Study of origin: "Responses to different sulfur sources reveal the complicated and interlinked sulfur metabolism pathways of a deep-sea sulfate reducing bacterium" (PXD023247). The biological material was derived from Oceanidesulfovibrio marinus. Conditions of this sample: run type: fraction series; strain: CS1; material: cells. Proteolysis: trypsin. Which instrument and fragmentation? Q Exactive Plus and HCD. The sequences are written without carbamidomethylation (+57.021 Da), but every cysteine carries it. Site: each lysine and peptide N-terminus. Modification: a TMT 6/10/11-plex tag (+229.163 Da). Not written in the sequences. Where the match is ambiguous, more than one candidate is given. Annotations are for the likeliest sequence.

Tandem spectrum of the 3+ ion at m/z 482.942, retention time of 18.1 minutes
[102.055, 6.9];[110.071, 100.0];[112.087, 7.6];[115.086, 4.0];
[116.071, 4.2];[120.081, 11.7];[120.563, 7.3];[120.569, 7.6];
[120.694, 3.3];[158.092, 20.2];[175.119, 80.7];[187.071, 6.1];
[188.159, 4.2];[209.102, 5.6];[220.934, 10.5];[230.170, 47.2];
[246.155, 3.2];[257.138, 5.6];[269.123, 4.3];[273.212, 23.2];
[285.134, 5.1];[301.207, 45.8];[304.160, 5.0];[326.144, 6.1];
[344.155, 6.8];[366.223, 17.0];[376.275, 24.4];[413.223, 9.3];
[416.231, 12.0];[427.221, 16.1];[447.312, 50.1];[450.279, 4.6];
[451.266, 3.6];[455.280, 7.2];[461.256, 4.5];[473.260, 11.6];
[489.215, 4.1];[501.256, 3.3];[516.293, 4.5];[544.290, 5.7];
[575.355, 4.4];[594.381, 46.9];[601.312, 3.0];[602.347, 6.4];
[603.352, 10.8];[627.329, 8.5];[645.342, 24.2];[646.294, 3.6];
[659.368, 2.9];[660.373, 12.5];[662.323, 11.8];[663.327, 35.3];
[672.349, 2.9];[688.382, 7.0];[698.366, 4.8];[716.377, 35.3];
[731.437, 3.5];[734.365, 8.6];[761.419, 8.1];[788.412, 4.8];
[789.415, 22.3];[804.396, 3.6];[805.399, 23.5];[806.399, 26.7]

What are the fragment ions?
110.071 [imm. H]; 447.312 [y2]; 230.170 [cleaved tag]; 594.381 [y3]; 301.207 [b1]; 716.377 [b6]; 376.275 [y1]; 645.342 [b5]; 273.212 [a1]; 366.223 [y4²⁺]; 427.221 [b7²⁺]; 416.231 [b2]; 120.081 [imm. F]; 627.329 [b5-H2O]; 688.382 [a6]; 187.071 [int(DA)]; 544.290 [b4]; 257.138 [int(HF-CO)]; 209.102 [int(AH)]; 285.134 [int(HF)]; 698.366 [b6-H2O]; 516.293 [y8²⁺]; 731.437 [y4]

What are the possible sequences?
#1 ADAGTAHFAK, 0.99
Likely interfering peptide: APGFGER, charge 2, m/z 481.77; its peaks: 175.119 [y1]; 304.160 [y2]; 455.280 [b3]; 602.347 [b4]; 659.368 [b5]; 662.323 [y6]; 788.412 [b6]